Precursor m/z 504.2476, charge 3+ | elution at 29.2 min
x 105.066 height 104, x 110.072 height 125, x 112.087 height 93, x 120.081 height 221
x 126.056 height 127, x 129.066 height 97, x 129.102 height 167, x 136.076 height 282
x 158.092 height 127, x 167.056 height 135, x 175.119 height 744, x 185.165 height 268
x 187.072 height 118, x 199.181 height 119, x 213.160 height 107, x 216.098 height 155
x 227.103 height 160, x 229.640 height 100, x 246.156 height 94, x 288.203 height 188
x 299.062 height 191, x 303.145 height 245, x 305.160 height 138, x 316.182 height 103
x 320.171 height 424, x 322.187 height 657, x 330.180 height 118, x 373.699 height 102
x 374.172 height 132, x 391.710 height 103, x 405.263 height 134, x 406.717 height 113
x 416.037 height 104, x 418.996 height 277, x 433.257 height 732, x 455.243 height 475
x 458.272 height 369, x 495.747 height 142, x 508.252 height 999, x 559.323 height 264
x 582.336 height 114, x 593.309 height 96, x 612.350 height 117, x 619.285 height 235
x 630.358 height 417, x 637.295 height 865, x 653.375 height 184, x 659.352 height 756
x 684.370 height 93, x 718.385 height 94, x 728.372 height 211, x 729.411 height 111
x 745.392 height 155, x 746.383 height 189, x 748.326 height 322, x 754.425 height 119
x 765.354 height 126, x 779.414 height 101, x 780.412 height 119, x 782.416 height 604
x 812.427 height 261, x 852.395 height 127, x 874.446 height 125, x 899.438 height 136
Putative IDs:
1. YRIPESQEGEFR	very strong
Mods: none
Formula: C66H99N19O22
Matched intensity: 57%
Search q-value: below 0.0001
Protein's organism: Frankia alni
Neutral mass: 1509.721 Da
Order not fixed by the main ion series: Y1-R2, P4-E5, G9-E10
Fragment ions:
imm. R-NH3: 112.087
imm. F: 120.081
imm. Y: 136.076
y1-NH3: 158.092
y1: 175.119
int. EG: 187.072
int. SQ: 216.098
int. PE: 227.103
b2-NH3: 303.145
y2-NH3: 305.160
b2: 320.171
y2: 322.187
b5++: 330.180
b6++: 373.699
y6-H2O++: 374.172
a3: 405.263
b3: 433.257
y4: 508.252
y5-H2O: 619.285
y5: 637.295
b5: 659.352
a6: 718.385
b6-H2O: 728.372
b6: 746.383
y6-NH3: 748.326
y6: 765.354
b7: 874.446

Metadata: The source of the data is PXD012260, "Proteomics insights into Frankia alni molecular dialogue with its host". Sampled organism(s): Frankia alni ACN14a. Recorded for this sample: strain: ACN14a. Proteolysis: trypsin. Measurements were performed with Q Exactive as the instrument.